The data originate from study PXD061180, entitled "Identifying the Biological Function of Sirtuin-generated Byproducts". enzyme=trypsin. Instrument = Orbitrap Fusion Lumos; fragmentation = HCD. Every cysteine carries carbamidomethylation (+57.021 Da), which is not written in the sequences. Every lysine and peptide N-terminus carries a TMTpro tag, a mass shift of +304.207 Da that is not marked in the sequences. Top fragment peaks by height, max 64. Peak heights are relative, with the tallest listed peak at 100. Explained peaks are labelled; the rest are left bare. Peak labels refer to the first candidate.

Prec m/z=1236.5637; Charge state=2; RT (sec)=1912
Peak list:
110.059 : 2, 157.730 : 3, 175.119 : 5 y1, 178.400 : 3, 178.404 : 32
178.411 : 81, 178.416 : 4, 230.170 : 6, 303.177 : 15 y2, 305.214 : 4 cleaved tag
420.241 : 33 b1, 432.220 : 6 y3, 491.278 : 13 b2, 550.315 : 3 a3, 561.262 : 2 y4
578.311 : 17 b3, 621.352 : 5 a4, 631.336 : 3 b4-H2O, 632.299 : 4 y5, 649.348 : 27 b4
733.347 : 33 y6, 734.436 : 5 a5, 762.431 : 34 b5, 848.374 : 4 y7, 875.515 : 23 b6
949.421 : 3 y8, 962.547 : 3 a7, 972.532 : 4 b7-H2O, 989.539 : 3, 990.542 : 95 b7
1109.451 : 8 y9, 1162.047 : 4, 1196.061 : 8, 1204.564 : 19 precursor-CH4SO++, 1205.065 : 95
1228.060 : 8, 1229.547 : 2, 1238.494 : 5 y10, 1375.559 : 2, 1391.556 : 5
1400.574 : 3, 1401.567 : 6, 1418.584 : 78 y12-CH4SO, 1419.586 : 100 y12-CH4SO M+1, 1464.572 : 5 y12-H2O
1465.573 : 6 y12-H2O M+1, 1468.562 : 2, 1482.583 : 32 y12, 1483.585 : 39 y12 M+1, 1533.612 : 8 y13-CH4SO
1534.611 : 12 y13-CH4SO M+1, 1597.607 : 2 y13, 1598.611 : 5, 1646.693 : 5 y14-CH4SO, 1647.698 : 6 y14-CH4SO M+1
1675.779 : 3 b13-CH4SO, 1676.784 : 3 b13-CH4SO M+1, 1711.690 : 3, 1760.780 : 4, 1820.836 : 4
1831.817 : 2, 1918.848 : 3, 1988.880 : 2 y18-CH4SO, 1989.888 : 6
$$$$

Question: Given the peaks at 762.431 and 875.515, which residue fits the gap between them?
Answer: The interval measures 113.084 and matches leucine or isoleucine (L/I), residue mass 113.084.

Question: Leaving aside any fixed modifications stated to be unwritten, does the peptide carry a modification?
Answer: Yes. The peptide carries the following: oxidation on M9.

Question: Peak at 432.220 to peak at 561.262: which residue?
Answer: The gap amounts to 129.042; the matching residue is glutamate (E) at residue mass 129.043.

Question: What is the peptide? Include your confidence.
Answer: DASALLDPM[Oxidation]ECTDTAEEQR - 99%